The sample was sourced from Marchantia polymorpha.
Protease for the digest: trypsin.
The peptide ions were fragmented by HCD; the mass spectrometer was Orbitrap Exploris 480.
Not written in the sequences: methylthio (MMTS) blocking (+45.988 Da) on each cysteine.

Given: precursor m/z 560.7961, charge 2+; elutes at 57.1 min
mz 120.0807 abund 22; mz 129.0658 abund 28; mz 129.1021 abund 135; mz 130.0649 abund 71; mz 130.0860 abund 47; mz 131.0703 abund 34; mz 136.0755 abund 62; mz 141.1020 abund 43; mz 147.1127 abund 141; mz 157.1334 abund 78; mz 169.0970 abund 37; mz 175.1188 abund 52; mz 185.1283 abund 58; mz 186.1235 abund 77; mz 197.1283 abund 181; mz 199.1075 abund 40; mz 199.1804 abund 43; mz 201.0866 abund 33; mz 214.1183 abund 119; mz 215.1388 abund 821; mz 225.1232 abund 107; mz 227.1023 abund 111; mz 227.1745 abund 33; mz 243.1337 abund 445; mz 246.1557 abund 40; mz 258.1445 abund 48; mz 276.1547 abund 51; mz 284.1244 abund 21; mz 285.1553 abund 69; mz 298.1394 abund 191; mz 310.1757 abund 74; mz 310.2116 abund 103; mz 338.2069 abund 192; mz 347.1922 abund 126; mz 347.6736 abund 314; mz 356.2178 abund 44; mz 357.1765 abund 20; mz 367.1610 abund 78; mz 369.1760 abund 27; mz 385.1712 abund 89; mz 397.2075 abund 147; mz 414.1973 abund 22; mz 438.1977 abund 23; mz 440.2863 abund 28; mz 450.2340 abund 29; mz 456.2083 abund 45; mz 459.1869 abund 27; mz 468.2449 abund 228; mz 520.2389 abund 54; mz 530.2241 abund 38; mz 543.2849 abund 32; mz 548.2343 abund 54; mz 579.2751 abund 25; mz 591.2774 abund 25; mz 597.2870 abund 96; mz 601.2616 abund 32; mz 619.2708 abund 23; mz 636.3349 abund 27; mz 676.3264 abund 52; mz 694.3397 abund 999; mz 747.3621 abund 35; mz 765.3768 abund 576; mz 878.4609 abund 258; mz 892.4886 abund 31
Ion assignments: 147.11 -> y1 | 310.18 -> y2 | 397.21 -> y3 | 468.24 -> y4 | 597.29 -> y5 | 694.34 -> y6 | 347.67 -> y6(2+) | 765.38 -> y7 | 878.46 -> y8 | 243.13 -> b2 | 356.22 -> b3 | 129.10 -> y1-H2O | 130.09 -> y1-NH3 | 450.23 -> y4-H2O | 579.28 -> y5-H2O | 676.33 -> y6-H2O | 747.36 -> y7-H2O | 225.12 -> b2-H2O | 338.21 -> b3-H2O | 215.14 -> a2 | 141.10 -> int. AP-CO | 157.13 -> int. IA-CO | 169.10 -> int. AP | 185.13 -> int. IA | 199.11 -> int. PE-CO | 199.18 -> int. LI-CO | 201.09 -> int. EA | 227.10 -> int. PE | 227.17 -> int. LI | 298.14 -> int. APE | 369.18 -> int. APEA | 385.17 -> int. PEAS | 548.23 -> int. PEASY | 136.08 -> Imm-Y
Best candidate: ELIAPEASYK 99%
Chemical formula: C51H81N11O17; Calculated monoisotopic mass: 1119.5812 Da; Error: -3.2 ppm; Backbone bonds with an ion: 8 of 9; From protein: UDP-glucuronate decarboxylase (AXG93_812s1140, A0A176VXS0); Residues: 285-294; Organism: Marchantia polymorpha